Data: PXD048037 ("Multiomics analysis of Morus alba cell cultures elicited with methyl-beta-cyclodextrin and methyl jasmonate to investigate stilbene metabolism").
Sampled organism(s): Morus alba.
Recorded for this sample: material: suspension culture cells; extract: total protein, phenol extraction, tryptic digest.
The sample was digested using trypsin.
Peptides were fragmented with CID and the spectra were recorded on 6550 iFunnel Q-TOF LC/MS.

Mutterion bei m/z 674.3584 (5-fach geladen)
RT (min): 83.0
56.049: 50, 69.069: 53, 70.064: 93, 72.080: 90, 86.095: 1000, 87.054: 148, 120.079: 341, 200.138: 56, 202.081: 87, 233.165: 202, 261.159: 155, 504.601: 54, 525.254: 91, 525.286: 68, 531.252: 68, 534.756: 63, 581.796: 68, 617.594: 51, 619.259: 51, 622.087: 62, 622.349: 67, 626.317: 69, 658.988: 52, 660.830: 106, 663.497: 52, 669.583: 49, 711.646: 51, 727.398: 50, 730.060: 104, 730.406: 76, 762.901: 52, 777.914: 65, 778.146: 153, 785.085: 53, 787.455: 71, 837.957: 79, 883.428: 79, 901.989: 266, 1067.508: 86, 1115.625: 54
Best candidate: FLLEHGADPSIASNLGATALHHSAGIGDIELLK (prob. 0.90)
Chemical formula: C150H239N41O47
Calculated mass: 3366.7572 Da
Matched intensity: 69%
Bonds covered: 9 of 32
Fragment ions: immonium P 70.06; immonium L/I 86.10; immonium N 87.05; immonium F 120.08; int. SN 202.08; a2 233.17; b2 261.16; b10-H2O++ 525.25; b11-H2O++ 581.80; b12++ 626.32; b13-H2O++ 660.83; y22+++ 730.06; y7 787.46; y16++ 837.96; b8 883.43; y18++ 901.99; b10 1067.51; y11 1115.63